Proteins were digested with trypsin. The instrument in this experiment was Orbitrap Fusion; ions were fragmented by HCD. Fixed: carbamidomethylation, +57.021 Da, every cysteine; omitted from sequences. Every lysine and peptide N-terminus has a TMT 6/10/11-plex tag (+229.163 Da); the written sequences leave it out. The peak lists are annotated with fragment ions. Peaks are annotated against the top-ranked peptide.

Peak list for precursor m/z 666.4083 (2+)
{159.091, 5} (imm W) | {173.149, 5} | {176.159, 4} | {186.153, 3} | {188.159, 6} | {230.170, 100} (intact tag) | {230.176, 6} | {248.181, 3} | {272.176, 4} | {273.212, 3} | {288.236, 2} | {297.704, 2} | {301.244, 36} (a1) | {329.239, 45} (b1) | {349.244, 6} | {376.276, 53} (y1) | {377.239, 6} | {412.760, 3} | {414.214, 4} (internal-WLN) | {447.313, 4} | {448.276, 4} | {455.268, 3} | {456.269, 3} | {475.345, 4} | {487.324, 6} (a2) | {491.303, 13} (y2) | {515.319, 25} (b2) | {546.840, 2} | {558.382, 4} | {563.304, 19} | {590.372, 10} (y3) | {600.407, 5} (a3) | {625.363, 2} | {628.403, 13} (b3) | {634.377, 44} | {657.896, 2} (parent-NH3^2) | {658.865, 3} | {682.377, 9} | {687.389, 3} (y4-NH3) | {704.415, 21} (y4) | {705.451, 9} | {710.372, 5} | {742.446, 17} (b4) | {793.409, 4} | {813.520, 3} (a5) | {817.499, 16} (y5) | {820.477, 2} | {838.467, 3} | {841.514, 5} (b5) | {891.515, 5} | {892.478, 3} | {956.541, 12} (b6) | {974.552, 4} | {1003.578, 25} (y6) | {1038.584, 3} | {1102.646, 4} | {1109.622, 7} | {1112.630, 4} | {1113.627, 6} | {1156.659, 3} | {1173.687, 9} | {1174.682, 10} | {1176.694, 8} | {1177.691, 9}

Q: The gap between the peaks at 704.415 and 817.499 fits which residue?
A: Delta = 113.084; match: leucine or isoleucine (L/I) (residue mass 113.084).

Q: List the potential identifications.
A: VWLNVDK, probability 99%

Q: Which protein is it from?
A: Inositol polyphosphate-4-phosphatase type I A (Inpp4a, Q62784), residues 531 to 537.

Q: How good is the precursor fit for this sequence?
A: With a calculated m/z of 666.4080, the error comes to +0.4 ppm.

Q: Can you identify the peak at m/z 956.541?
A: Ion b6 is the peak at m/z 956.541: the first 6 residues (VWLNVD), charge 1+.

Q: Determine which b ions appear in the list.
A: b1, b2, b3, b4, b5 and b6.